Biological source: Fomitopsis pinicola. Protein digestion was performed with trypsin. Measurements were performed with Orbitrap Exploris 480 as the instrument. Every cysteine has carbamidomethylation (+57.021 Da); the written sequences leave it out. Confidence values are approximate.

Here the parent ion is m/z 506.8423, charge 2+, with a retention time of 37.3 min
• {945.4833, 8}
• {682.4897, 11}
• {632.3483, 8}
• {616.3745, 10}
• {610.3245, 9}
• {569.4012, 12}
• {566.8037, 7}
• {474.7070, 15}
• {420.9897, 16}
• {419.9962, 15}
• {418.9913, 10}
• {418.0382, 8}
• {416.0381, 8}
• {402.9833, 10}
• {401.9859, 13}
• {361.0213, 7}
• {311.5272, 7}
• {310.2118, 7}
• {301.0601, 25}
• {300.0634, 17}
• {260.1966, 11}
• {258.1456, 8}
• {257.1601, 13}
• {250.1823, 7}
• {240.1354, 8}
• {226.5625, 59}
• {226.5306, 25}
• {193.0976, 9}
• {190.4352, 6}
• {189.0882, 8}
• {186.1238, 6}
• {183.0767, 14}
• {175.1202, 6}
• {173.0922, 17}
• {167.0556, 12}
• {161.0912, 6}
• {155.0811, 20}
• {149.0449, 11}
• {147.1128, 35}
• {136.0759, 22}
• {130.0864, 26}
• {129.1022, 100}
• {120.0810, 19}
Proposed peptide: TTKLPIVLK
Confidence: fairly high
Alternative assignments: none
PTMs: none; Error: +0.8 ppm; Bond coverage: 4 of 8; Neutral mass: 1011.670 Da; Residues whose order the peaks leave open: T1-K3, P5-V7
Identified fragments: 147.1128 [y1]; 260.1966 [y2]; 569.4012 [y5]; 682.4897 [y6]; 129.1022 [y1-H2O]; 130.0864 [y1-NH3]